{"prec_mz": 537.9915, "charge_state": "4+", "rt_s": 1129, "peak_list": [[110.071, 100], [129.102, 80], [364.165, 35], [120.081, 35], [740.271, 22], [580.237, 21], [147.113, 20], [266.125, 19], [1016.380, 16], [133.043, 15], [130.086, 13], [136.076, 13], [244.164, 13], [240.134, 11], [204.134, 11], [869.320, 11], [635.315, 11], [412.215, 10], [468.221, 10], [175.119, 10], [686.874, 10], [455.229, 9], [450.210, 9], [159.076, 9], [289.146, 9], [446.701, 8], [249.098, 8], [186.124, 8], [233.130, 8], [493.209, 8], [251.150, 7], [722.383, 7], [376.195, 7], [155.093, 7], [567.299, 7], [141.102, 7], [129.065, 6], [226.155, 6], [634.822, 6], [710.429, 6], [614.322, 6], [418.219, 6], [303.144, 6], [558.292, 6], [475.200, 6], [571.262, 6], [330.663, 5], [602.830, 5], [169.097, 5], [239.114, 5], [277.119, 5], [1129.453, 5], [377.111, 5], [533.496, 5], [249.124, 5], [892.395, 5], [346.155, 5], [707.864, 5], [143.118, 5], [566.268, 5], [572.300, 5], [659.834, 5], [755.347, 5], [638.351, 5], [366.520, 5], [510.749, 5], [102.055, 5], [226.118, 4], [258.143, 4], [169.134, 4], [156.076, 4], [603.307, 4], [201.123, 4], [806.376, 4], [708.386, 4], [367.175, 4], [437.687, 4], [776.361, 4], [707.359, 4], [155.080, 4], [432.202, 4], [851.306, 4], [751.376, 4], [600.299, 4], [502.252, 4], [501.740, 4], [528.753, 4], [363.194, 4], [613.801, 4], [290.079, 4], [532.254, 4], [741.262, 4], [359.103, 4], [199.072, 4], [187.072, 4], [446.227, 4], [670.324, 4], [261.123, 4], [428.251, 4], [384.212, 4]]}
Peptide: HQTTHTGEKLFEC(+57.02)SEC(+57.02)GK (confident)
Theoretical neutral mass: 2147.9364 Da
Error: +0.2 ppm
Bond coverage: 14 of 17
Measured neutral mass: 2147.937 Da
Stretches of unproven order: H1-Q2, T6-E8
Annotation: y_1+ +K (147.113), y_2+ +G (204.134), y_3+ +C(+57.02) (364.165), y_4+ +E (493.209), y_5+ +S (580.237), y_6+ +C(+57.02) (740.271), y_7+ +E (869.320), y_8+ +F (1016.380), y_9+ +L (1129.453), b_2+ +HQ (266.125), b_3+ +T (367.175), b_4+ +T (468.221), b_5++ +H (303.144), b_8+ +TGE (892.395), b_8++ (446.701), b_9++ +K (510.749), b_10++ +L (567.299), y_1-H2O+ (129.102), y_1-NH3+ (130.086), y_2-H2O+ (186.124), y_3-H2O+ (346.155), y_4-H2O+ (475.200), y_7-H2O+ (851.306), b_2-NH3+ (249.098), b_4-H2O+ (450.210), b_8-H2O++ (437.687), b_9-H2O++ (501.740), b_10-H2O++ (558.292), b_13-H2O++ (776.361), p-H2O++++ (533.496), TG internal (159.076), GE internal (187.072), TH internal (239.114), EK-H2O internal (240.134), FE-CO internal (249.124), EK internal (258.143), FE internal (277.119), EC(+57.02) internal (290.079), EC(+57.02)S-H2O internal (359.103), EC(+57.02)S internal (377.111), GEKL internal (428.251), imm(E) (102.055), imm(H) (110.071), imm(F) (120.081), imm(C(cam)) (133.043)

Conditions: The spectra were recorded with HCD fragmentation. No biological sample was used; the peptides were synthesised.